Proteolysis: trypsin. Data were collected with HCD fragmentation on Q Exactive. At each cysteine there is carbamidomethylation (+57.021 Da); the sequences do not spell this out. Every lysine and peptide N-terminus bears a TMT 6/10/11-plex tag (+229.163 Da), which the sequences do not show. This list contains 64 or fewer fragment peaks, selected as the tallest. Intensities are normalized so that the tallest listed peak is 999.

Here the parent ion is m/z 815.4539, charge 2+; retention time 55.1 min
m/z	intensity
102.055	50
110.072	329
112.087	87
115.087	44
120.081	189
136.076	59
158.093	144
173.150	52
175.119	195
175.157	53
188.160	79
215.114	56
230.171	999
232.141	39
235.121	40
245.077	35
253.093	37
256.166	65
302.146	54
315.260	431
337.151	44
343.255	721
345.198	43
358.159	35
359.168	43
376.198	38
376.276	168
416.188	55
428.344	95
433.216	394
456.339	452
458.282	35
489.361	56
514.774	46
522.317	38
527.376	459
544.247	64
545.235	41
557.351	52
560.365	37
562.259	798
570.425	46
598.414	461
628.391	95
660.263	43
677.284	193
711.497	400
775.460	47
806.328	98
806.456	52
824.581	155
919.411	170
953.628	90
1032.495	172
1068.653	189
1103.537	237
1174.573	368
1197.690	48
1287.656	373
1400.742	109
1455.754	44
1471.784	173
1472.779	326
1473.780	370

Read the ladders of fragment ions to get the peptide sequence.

With a charge of 2+, the precursor at m/z 815.4539 amounts to 1628.893 Da as a neutral molecule.

Beginning at water plus a proton (19.018), read the y ions from the C-terminus:
y1 175.119: +156.101 = R
y2 232.141: +57.022 = G
y4 376.198: +144.057 = perhaps G + S (order unknown)
y5 433.216: +57.018 = G
y6 562.259: +129.043 = E
y7 677.284: +115.025 = D
y8 806.328: +129.044 = E
y9 919.411: +113.083 = L/I
y10 1032.495: +113.084 = L/I
y11 1103.537: +71.042 = A
y12 1174.573: +71.036 = A
y13 1287.656: +113.083 = L/I
Subtract the last y ion from the whole peptide (MH+): 342.24 = L/I with the terminal +229.16

b ions in order from the N-terminus, measured from a proton (1.007):
b1 343.255: +342.248 = L/I with the terminal +229.16
b2 456.339: +113.084 = L/I
b3 527.376: +71.037 = A
b4 598.414: +71.038 = A
b5 711.497: +113.083 = L/I
b6 824.581: +113.084 = L/I
b7 953.628: +129.047 = E
b8 1068.653: +115.025 = D
b9 1197.690: +129.037 = E

The steps fix LLAALLEDEG[gap 144.057]GR, where a mass stands for residues that they leave open. Mass does not tell L from I, so L stands for either.

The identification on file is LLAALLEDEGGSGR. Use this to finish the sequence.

144.057 Da is GS, whose residues add up to 144.053.
The whole peptide comes to 1628.894 Da, against 1628.893 measured.

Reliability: 0.99
Fragment matches: 102.055 [immonium E], 112.087 [immonium R-17], 158.093 [y(1)-17], 175.119 [y(1)], 215.114 [y(2)-17], 230.171 [cleaved tag], 232.141 [y(2)], 245.077 [int. ED], 256.166 [int. LAA], 302.146 [y(3)-17], 315.260 [a(1)], 343.255 [b(1)], 358.159 [int. LED], 359.168 [y(4)-17], 376.198 [y(4)], 416.188 [y(5)-17], 428.344 [a(2)], 433.216 [y(5)], 456.339 [b(2)], 527.376 [b(3)], 544.247 [y(6)-18], 545.235 [y(6)-17], 562.259 [y(6)], 598.414 [b(4)], 660.263 [y(7)-17], 677.284 [y(7)], 711.497 [b(5)], 806.328 [y(8)], 806.456 [precursor-18^2], 824.581 [b(6)], 919.411 [y(9)], 953.628 [b(7)], 1032.495 [y(10)], 1068.653 [b(8)], 1103.537 [y(11)], 1174.573 [y(12)], 1197.690 [b(9)], 1287.656 [y(13)]